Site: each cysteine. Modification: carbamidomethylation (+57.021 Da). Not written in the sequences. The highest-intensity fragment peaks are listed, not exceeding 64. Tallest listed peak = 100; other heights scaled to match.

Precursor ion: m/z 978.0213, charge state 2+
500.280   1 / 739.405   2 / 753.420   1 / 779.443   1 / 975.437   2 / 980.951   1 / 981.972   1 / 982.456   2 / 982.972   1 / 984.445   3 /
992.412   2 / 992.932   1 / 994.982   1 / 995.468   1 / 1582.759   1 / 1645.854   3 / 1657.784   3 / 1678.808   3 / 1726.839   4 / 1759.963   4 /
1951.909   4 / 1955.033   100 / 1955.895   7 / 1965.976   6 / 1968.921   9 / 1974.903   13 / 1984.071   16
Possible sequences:
  NPVGPPTPAAGTGVPAAPGAAGK (confidence 0.60)
Precursor neutral mass: 1954.028 Da
Interpreted peaks: y(6) at 500.280, y(9) at 739.405, p at 1955.033

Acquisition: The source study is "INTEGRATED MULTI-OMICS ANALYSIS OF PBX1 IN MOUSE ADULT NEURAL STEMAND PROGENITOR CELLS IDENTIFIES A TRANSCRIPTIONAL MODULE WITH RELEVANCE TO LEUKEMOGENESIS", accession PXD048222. Sample organism: Mus musculus. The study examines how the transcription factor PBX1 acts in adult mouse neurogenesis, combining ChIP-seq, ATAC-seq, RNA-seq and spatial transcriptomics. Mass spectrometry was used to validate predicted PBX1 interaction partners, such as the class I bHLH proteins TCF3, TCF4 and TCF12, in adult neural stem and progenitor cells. Digestion was done with trypsin. Measured on timsTOF Pro 2. These are deconvoluted peaks, so an ion of higher charge, the precursor included, can appear at its 1+ m/z.